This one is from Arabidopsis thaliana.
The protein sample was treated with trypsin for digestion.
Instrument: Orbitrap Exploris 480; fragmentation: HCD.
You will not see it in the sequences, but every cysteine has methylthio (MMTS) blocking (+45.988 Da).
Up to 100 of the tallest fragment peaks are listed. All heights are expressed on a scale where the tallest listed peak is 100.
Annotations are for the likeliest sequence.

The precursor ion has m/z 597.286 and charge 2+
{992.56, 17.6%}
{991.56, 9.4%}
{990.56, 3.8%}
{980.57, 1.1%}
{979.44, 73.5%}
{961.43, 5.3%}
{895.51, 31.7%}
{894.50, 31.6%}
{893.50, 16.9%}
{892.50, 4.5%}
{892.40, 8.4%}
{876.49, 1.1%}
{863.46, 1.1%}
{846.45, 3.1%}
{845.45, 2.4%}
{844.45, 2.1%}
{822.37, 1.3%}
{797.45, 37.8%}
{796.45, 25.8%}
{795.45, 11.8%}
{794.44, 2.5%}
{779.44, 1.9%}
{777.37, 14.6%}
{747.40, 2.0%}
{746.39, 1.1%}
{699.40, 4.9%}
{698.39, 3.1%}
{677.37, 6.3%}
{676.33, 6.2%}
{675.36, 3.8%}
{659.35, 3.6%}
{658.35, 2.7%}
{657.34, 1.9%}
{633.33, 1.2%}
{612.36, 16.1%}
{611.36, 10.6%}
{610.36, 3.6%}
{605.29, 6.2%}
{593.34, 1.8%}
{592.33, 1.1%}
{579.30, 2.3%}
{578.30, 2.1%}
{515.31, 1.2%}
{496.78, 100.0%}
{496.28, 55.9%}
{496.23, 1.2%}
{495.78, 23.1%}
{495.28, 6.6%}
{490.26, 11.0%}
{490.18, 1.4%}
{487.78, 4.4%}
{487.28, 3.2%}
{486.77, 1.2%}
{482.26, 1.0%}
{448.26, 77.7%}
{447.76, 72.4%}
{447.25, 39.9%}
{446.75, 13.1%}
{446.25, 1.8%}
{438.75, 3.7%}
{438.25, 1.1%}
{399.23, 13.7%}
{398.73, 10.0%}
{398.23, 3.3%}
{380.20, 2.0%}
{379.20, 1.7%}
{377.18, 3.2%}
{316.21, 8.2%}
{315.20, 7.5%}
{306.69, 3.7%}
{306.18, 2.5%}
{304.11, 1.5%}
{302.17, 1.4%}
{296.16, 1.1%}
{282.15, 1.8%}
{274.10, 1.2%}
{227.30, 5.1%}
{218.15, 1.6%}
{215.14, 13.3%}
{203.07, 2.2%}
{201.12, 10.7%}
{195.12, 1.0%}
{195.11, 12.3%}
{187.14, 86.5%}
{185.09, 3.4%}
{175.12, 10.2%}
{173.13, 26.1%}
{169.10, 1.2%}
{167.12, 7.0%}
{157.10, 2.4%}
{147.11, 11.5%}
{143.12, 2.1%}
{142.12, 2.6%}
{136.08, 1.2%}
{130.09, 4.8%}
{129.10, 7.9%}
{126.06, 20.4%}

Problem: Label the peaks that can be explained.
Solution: 175.12 -> y1, 377.18 -> y3, 490.26 -> y4, 605.29 -> y5, 676.33 -> y6, 777.37 -> y7, 892.40 -> y8, 979.44 -> y9, 215.14 -> b2, 302.17 -> b3, 961.43 -> y9-H2O, 187.14 -> a2, 304.11 -> int. SDT

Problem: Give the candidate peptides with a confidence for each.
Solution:
* TISDTADISDR, probability 0.99

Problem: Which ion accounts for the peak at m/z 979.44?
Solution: The ion y9 accounts for m/z 979.44: the last 9 residues (SDTADISDR), charge 1+.